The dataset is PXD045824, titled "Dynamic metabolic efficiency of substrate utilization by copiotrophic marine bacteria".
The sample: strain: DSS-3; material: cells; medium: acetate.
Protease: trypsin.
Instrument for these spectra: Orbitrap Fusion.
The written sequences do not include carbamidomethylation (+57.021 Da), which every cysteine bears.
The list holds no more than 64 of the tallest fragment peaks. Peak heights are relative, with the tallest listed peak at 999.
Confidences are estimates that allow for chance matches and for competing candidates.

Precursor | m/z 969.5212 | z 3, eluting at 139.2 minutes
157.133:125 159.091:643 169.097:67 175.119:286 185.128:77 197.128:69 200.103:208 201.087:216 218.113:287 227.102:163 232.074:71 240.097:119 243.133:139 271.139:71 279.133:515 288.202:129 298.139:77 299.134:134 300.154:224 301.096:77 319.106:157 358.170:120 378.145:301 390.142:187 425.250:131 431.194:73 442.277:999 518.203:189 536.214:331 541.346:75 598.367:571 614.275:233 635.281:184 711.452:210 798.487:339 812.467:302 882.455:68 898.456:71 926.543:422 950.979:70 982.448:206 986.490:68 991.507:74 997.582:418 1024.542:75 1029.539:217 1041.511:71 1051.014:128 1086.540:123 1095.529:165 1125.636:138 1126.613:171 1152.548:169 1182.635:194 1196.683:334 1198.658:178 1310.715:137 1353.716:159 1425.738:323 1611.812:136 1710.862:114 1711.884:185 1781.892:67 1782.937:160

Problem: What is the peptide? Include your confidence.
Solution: ALDMLSLERPAIDWVAQAQSLGVPAVR
Probability correct: 99%

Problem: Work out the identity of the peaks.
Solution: 157.133: a2 | 159.091: imm(W) | 169.097: internal PA | 175.119: y1 | 185.128: b2 | 197.128: internal VP | 200.103: internal AQ | 243.133: internal LE | 271.139: internal AQA | 300.154: b3 | 425.250: y4-NH3 | 431.194: b4 | 442.277: y4 | 541.346: y5 | 598.367: y6 | 711.452: y7 | 798.487: y8 | 882.455: b16-H2O²⁺ | 926.543: y9 | 997.582: y10 | 1029.539: b9 | 1125.636: y11 | 1196.683: y12 | 1310.715: b12 | 1425.738: b13 | 1611.812: b14 | 1710.862: b15

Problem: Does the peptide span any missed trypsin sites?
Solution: No.

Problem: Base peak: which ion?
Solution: mz=442.277; ion=y4; description=the last 4 residues (PAVR), charge 1+